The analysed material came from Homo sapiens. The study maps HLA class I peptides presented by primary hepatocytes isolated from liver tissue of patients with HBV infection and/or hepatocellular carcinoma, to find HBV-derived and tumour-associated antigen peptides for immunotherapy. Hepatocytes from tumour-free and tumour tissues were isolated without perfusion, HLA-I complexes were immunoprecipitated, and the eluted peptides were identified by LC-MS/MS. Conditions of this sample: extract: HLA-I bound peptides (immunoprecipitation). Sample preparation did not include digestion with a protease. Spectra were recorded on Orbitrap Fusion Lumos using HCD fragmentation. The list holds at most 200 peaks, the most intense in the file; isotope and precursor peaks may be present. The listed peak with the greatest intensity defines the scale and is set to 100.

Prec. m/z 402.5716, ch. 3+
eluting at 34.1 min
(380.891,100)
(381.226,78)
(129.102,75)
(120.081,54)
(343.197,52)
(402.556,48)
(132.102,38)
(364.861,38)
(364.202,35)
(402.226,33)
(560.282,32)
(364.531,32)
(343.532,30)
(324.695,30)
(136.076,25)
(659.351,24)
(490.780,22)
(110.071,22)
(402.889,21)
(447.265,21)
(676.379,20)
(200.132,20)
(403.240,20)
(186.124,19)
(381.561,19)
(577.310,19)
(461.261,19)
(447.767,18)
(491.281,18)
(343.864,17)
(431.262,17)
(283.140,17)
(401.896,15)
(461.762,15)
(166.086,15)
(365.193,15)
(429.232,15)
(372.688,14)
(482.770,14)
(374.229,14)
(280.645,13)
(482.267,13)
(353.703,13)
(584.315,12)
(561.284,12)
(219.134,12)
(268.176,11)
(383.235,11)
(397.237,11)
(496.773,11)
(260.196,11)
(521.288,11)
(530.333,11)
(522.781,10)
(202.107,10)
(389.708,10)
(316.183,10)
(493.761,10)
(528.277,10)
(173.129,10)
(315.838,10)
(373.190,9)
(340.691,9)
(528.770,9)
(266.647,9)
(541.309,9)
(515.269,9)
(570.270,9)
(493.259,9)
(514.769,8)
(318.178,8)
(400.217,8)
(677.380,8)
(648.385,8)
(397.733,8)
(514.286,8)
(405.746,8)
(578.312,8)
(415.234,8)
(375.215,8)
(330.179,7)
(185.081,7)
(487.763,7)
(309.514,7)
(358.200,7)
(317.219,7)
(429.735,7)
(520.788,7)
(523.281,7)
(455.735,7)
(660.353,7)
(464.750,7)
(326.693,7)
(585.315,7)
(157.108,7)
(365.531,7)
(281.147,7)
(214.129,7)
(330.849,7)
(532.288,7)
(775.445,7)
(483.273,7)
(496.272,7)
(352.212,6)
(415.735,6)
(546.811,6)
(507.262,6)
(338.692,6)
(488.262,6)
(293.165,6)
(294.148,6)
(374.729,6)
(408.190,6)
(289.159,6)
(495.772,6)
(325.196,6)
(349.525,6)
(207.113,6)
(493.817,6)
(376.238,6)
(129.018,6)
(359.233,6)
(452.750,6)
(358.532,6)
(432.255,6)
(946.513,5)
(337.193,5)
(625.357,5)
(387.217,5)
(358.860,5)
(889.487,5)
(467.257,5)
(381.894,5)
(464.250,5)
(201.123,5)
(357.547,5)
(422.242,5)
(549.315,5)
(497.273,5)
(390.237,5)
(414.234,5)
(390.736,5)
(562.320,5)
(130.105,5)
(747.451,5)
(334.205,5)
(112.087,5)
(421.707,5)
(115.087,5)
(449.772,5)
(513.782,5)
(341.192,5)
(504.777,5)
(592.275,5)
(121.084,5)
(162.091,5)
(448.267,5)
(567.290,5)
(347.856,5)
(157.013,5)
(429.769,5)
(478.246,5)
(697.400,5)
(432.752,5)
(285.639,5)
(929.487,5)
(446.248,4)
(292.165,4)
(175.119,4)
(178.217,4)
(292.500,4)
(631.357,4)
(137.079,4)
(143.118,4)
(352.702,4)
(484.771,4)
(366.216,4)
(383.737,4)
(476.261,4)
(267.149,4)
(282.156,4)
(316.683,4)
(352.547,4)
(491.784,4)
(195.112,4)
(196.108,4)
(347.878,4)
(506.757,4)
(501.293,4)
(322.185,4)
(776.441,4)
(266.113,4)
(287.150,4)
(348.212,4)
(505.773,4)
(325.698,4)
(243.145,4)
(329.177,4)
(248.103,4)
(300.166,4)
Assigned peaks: y1 at 132.102 | y2 at 260.196 | y3 at 317.219 | y4 at 431.262 | y5 at 530.333 | y8^2 at 461.261 | b4 at 577.310 | b4^2 at 289.159 | b5 at 676.379 | b5^2 at 338.692 | b6 at 775.445 | b7 at 889.487 | b8 at 946.513 | y4-NH3 at 414.234 | b2-NH3 at 268.176 | b4-NH3 at 560.282 | b4-NH3^2 at 280.645 | b5-NH3 at 659.351 | b5-NH3^2 at 330.179 | b8-NH3 at 929.487 | b8-H2O^2 at 464.750 | a4 at 549.315 | a5 at 648.385 | a6 at 747.451 | int(NGK) at 300.166 | imm(R-NH3) at 112.087 | imm(Y) at 136.076 | imm(Y)+i at 137.079 | b4-NH3^2+i at 281.147 | y8^2+i at 461.762 | b4-NH3+i at 561.284 | b4+i at 578.312 | b5-NH3+i at 660.353 | b5+i at 677.380
Matches: {"KRYEVVNGKL": 0.99}
Formula: C54H92N16O15 | Precursor error: +0.1 ppm | Intensity explained: 18% | Bond coverage: 7 of 9 | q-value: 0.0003 | Protein's organism: Homo sapiens | Order not shown by the fragments: K1-R2, Y3-E4